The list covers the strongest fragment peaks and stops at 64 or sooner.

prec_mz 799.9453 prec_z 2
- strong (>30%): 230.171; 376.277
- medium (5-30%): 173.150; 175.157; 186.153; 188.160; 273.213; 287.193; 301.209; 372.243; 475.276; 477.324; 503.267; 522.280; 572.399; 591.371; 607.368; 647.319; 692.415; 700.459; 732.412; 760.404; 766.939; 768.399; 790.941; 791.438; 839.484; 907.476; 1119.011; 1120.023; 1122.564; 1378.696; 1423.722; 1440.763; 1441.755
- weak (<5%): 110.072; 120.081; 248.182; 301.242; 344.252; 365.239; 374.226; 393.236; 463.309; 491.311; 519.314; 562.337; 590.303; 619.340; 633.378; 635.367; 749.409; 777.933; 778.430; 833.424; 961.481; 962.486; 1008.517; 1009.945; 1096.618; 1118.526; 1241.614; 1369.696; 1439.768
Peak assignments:
- 376.277: y1 +K(+229.16)
- 477.324: y2 +T
- 591.371: y3 +N
- 692.415: y4 +T
- 839.484: y5 +F
- 1096.618: y8 +SGI
- 287.193: b1 +(+229.16)-G
- 374.226: b2 +S
- 503.267: b3 +E
- 590.303: b4 +S
- 647.319: b5 +G
- 760.404: b6 +I
- 907.476: b7 +F
- 1008.517: b8 +T
- 1122.564: b9 +N
- 475.276: a3
- 732.412: a6
- 790.941: p-H2O^2
- 791.438: p-NH3^2
- 120.081: Imm-F
- 230.171: tag ion
Candidate: (+229.16)-GSESGIFTNTK(+229.16) (confidence 99%)
Mods: a TMT 6/10/11-plex tag on the N-terminus and a TMT 6/10/11-plex tag on K11; Share of listed intensity explained: 52%; Backbone bonds with an ion: 10 of 10; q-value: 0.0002; Observed mass: 1597.876 Da

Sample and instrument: Taxon: Homo sapiens. Synovial tissue lysed in SDT buffer (SDS, Tris, DTT), trypsin digestion, TMT labelling, high pH reversed-phase fractionation into fractions, LC-MS/MS on Q Exactive. Sample conditions: run type: fraction series; material: synovial tissue; mixed groups: rheumatoid arthritis pools and osteoarthritis pools; extract: high pH reversed-phase peptide fraction. The proteins were cleaved with trypsin. Note that the data were acquired on Q Exactive with HCD fragmentation.